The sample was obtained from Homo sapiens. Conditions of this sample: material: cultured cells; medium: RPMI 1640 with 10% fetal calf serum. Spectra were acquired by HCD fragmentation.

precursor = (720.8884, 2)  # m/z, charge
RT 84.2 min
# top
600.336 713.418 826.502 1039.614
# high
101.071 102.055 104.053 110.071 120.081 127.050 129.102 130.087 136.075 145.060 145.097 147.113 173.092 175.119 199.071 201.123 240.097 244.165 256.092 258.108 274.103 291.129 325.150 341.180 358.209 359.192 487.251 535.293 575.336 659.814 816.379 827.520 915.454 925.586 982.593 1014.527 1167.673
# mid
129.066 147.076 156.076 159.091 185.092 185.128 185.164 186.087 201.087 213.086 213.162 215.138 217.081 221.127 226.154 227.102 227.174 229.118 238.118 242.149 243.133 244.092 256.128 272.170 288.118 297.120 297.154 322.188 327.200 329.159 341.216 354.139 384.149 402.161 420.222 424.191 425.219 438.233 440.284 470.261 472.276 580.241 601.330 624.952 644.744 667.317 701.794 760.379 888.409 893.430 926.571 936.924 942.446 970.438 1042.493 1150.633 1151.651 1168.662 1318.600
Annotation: y(1) (147.113), y(2) (244.165), y(3) (358.209), y(4) (487.251), y(5) (600.336), y(6) (713.418), y(7) (826.502), y(9) (982.593), y(10) (1039.614), y(11) (1167.673), b(2) (145.060), b(3) (274.103), b(4) (402.161), y(1)-H2O (129.102), y(1)-NH3 (130.087), y(2)-H2O (226.154), y(3)-NH3 (341.180), y(11)-H2O 2+ (575.336), b(2)-H2O (127.050), b(3)-H2O (256.092), b(4)-H2O (384.149), int(QG) (186.087), int(SE-H2O) (199.071), int(LE-CO) (215.138), int(SE) (217.081), int(LL) (227.174), int(EQ-H2O) (240.097), int(LE) (243.133), int(EN) (244.092), int(EQ) (258.108), int(GGVL) (327.200), int(LLEN) (470.261), Imm-Q (101.071), Imm-E (102.055)
Potential peptides:
  GSEQGGVLLLENPK 99%
Modifications: none
Monoisotopic mass: 1439.7620 Da
Error: +0.2 ppm
Share of listed intensity explained: 52%
Protein match: Isoleucine--tRNA ligase, cytoplasmic (IARS1, P41252)
Position in protein: 1091-1104
Order not fixed by the main ion series: G1-S2, G6-V7